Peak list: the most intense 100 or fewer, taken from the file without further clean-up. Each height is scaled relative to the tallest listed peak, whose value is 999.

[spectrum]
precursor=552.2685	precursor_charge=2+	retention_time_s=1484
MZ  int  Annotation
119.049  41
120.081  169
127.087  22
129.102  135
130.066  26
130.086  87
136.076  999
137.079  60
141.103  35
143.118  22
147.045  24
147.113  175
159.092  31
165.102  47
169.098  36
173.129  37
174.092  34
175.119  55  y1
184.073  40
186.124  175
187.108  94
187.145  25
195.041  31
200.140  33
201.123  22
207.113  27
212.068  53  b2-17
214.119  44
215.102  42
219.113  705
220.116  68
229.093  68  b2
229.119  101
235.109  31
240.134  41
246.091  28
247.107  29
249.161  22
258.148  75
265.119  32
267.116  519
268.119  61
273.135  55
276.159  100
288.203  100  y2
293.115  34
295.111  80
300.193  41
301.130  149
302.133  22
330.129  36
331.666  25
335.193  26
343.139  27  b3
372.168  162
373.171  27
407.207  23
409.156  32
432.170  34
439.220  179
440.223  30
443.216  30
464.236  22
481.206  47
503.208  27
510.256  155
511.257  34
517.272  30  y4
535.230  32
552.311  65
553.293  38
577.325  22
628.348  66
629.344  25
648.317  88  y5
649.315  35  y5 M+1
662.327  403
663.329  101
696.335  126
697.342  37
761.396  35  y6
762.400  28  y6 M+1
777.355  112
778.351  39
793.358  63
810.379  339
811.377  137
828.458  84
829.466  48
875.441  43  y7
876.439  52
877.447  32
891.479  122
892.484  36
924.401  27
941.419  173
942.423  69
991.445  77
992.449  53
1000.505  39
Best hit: NNNLMNDLR (fairly high)
Elemental formula: C43H74N16O16S | Monoisotopic mass: 1102.5189 Da | Precursor neutral mass: 1102.522 Da | Residues whose order the peaks leave open: N6-D7
Likely also present: YMNWAYEK (2+, m/z 552.75): 147.11 (y1) | 295.11 (b2) | 409.16 (b3) | 439.22 (y3) | 510.26 (y4) | 696.34 (y5) | 810.38 (y6) | 941.42 (y7)

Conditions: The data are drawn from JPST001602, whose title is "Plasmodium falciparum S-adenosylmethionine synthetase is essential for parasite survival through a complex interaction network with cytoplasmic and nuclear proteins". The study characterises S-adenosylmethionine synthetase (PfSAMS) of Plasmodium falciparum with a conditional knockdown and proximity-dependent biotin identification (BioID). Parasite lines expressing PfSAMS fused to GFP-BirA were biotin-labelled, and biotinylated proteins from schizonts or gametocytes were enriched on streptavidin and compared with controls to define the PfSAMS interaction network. Sample details: organism: Plasmodium falciparum; strain: NF54; extract: streptavidin pull-down of biotinylated proteins; method: nanoLC-MS/MS Orbitrap Exploris 480 DDA positive mode. The digesting enzyme was trypsin. Fragmentation: HCD.